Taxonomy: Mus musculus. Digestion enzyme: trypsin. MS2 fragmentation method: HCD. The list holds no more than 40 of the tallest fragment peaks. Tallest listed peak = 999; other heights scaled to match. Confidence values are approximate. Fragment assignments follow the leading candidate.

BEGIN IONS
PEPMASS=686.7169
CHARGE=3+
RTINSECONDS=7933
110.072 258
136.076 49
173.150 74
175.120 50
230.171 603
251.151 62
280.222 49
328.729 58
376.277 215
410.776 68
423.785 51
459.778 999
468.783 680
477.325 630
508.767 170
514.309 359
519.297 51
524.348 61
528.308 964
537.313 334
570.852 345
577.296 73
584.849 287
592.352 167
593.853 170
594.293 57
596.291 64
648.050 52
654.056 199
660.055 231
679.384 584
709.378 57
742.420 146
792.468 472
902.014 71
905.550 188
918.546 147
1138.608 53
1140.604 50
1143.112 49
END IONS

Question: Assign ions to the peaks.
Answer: [(376.28, "y1 +K[TMT6plex]"), (477.33, "y2 +T"), (592.35, "y3 +D"), (679.38, "y4 +S"), (792.47, "y5 +I"), (905.55, "y6 +L"), (508.77, "b4^2+"), (577.30, "b5^2+ +H"), (1140.60, "y8-NH3"), (328.73, "b2-H3PO4^2+"), (918.55, "b4-H3PO4"), (459.78, "b4-H3PO4^2+"), (528.31, "b5-H3PO4^2+"), (584.85, "b6-H3PO4^2+"), (742.42, "b9-H3PO4^2+"), (654.06, "precursor-H3PO4^3+"), (251.15, "int HL"), (110.07, "imm H"), (230.17, "whole tag")]

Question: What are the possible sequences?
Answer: [TMT6plex]-K[TMT6plex]S[Phospho]FDHLISDTK[TMT6plex]
Confidence in the match: confident, 99%

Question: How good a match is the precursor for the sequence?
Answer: Computed m/z 686.7128, giving +5.9 ppm error.

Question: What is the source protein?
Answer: Neurofibromin (Nf1, Q04690), residues 2544 to 2554.

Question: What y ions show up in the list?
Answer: y1, y2, y3, y4, y5 and y6.

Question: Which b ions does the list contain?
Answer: b4 and b5.